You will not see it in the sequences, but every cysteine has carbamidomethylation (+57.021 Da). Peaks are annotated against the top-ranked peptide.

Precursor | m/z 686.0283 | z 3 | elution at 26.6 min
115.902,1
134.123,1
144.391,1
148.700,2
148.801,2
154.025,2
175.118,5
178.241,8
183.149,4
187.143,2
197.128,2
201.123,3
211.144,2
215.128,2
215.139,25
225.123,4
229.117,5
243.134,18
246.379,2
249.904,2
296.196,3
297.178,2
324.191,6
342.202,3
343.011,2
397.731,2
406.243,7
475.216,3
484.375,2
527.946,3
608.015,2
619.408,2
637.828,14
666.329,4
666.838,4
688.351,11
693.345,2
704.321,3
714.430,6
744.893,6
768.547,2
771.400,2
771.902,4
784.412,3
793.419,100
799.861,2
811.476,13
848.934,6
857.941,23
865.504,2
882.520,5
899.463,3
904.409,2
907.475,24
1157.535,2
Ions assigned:
175.12 → y(1) +R
714.43 → y(6)
811.48 → y(7) +P
406.24 → y(7)++
882.52 → y(8) +A
637.83 → y(12)++
688.35 → y(13)++ +T
744.89 → y(14)++ +L
793.42 → y(15)++ +P
857.94 → y(16)++ +E
907.48 → y(17)++ +V
243.13 → b(2) +EL
342.20 → b(3) +V
397.73 → y(7)-NH3++
784.41 → y(15)-H2O++
848.93 → y(16)-H2O++
225.12 → b(2)-H2O
324.19 → b(3)-H2O
215.14 → a(2)
183.15 → int(PL-CO)
201.12 → int(VE-CO)
211.14 → int(PL)
229.12 → int(VE)
Plausible peptides:
  ELVEPLTPSGEAPNQALLR + a sodium ion in place of a proton (+21.982 Da) (site open) | 90%
Protein match: Epidermal growth factor receptor (EGFR, P00533); Protein's organism: Homo sapiens; Observed mass: 2055.063 Da

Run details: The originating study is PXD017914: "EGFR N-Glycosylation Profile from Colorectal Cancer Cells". Material from Homo sapiens was analysed. Recorded for this sample: material: EGFR immunoprecipitate from colorectal cancer cells (in-gel digest); extract: EGFR immunoprecipitation, ~170 kDa gel band. The proteins had been digested by trypsin. Note that the data were acquired on Orbitrap Fusion with HCD fragmentation.